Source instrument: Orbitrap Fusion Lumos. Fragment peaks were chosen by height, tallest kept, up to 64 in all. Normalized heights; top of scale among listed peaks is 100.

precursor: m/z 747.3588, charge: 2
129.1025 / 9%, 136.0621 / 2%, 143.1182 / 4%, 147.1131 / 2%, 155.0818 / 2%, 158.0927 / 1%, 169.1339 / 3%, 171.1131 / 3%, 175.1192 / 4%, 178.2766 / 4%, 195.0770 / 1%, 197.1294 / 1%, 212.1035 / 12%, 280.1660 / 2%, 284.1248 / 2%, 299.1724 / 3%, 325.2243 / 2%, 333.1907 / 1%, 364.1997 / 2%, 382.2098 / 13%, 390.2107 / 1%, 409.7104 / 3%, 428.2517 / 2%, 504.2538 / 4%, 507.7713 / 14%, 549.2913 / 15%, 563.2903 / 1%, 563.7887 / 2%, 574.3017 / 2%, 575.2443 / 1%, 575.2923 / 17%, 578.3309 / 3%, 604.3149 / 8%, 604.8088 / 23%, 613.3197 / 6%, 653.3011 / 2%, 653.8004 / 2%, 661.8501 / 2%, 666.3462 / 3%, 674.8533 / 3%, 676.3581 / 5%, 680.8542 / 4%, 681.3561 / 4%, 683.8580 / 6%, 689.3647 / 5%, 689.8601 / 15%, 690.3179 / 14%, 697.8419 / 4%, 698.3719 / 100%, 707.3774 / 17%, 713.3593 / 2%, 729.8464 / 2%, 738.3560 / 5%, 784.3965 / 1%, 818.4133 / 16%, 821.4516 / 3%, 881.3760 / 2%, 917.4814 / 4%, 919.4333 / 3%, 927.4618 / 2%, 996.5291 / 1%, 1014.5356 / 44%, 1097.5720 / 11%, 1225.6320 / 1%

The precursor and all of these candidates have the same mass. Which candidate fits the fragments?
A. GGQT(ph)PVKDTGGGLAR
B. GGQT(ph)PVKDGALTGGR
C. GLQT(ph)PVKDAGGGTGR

GLQT(ph)PVKDAGGGTGR (C).

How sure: 99%
Assignments:
- 143.1182: a2
- 158.0927: y1-NH3
- 169.1339: internal-PV-CO
- 171.1131: b2
- 175.1192: y1
- 197.1294: internal-PV
- 299.1724: b3
- 325.2243: internal-PVK
- 333.1907: y3
- 382.2098: b4-H3PO4
- 390.2107: y4
- 409.7104: y9^2
- 504.2538: y6
- 507.7713: y11^2
- 549.2913: y12-H3PO4^2
- 575.2923: y7
- 578.3309: b6-H3PO4
- 613.3197: y13-H3PO4^2
- 653.3011: y13-H2O^2
- 653.8004: y13-NH3^2
- 690.3179: y8
- 698.3719: prec-H3PO4^2
- 738.3560: prec-H2O^2
- 818.4133: y9
- 821.4516: b8-H3PO4
- 917.4814: y10
- 919.4333: b8
- 996.5291: y11-H2O
- 1014.5356: y11
- 1097.5720: y12-H3PO4
- 1225.6320: y13-H3PO4